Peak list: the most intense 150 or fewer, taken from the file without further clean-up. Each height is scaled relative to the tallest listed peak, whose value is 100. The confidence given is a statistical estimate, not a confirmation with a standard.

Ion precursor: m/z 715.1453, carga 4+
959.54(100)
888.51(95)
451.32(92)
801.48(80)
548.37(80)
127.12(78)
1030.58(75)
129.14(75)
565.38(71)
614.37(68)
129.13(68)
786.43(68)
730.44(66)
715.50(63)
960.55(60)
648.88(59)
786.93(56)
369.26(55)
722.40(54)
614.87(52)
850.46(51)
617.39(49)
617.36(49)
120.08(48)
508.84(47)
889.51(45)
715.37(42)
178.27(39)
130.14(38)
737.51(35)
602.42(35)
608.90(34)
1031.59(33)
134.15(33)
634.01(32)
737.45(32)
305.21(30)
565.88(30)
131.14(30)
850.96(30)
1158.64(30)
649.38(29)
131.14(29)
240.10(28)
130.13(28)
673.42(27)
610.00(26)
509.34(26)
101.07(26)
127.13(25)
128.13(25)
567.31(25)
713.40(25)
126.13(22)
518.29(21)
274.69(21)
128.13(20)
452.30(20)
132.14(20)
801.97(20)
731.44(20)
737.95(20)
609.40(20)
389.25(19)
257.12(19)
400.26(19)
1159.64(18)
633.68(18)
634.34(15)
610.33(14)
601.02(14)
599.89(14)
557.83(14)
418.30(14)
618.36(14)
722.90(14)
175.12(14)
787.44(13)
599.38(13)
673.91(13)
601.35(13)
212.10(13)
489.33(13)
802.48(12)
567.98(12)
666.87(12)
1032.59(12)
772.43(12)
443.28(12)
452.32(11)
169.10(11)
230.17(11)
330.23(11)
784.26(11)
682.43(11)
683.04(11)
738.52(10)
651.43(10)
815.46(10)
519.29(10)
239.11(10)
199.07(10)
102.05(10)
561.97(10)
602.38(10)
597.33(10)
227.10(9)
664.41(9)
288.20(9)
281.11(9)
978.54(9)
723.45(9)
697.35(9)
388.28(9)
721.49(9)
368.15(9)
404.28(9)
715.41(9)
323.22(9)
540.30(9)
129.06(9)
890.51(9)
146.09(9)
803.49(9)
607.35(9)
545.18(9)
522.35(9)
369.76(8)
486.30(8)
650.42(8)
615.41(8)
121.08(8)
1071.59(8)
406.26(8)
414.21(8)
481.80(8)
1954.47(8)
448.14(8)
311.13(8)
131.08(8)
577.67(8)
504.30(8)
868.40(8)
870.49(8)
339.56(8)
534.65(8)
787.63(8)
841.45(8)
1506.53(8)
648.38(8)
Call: (tmtpro)-K(tmtpro)PS(ph)LLSEQQQAASALVETIR
P(correct): 0.98
Mods: a TMTpro tag on the N-terminus, a TMTpro tag on K1 and phosphorylation on S3 | Elemental formula: C109[13C]14H212N29[15N]4O41P | Intensity explained: 65% | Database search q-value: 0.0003 | Order not fixed by the main ion series: P2-L4, S6-E7
Fragment matches:
| m/z | ion |
|---|---|
| 959.54 | y(9) |
| 888.51 | y(8) |
| 801.48 | y(7) |
| 127.12 | reporter ion |
| 1030.58 | y(10) |
| 129.14 | reporter ion |
| 565.38 | b(5)-H3PO4++ |
| 614.37 | b(5)++ |
| 129.13 | reporter ion |
| 786.43 | b(8)++ |
| 730.44 | y(6) |
| 960.55 | y(9) iso1 |
| 648.88 | b(6)-H2O++ |
| 786.93 | b(8)++ iso1 |
| 369.26 | b(1)++ |
| 722.40 | b(7)++ |
| 614.87 | b(5)++ iso1 |
| 850.46 | b(9)++ |
| 617.36 | y(5) |
| 508.84 | b(4)-H3PO4++ |
| 889.51 | y(8) iso1 |
| 130.14 | reporter ion |
| 737.51 | b(1) |
| 608.90 | b(6)-H3PO4++ |
| 1031.59 | y(10) iso1 |
| 134.15 | reporter ion |
| 737.45 | b(8)-H3PO4++ |
| 305.21 | tag ion |
| 565.88 | b(5)-H3PO4++ iso1 |
| 131.14 | reporter ion |
| 850.96 | b(9)++ iso1 |
| 1158.64 | y(11) |
| 649.38 | b(6)-H2O++ iso1 |
| 131.14 | reporter ion |
| 130.13 | reporter ion |
| 673.42 | b(7)-H3PO4++ |
| 509.34 | b(4)-H3PO4++ iso1 |
| 101.07 | immonium Q |
| 127.13 | reporter ion |
| 128.13 | reporter ion |
| 713.40 | b(7)-H2O++ |
| 126.13 | reporter ion |
| 518.29 | y(4) |
| 128.13 | reporter ion |
| 452.30 | b(3)-H3PO4++ |
| 132.14 | reporter ion |
| 731.44 | y(6) iso1 |
| 737.95 | b(8)-H3PO4++ iso1 |
| 609.40 | b(6)-H3PO4++ iso1 |
| 389.25 | y(3) |
| 257.12 | QQ internal |
| 1159.64 | y(11) iso1 |
| 557.83 | b(4)++ |
| 618.36 | y(5) iso1 |
| 722.90 | b(7)++ iso1 |
| 175.12 | y(1) |
| 787.44 | b(8)++ iso2 |
| 673.91 | b(7)-H3PO4++ iso1 |
| 802.48 | y(7) iso1 |
| 1032.59 | y(10) iso2 |
| 738.52 | b(1) iso1 |
| 519.29 | y(4) iso1 |
| 102.05 | immonium E |
| 288.20 | y(2) |
| 890.51 | y(8) iso2 |
| 803.49 | y(7) iso2 |
| 369.76 | b(1)++ iso1 |
| 841.45 | b(9)-H2O++ |

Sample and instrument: Proteolysis: trypsin. MS/MS fragmentation: HCD.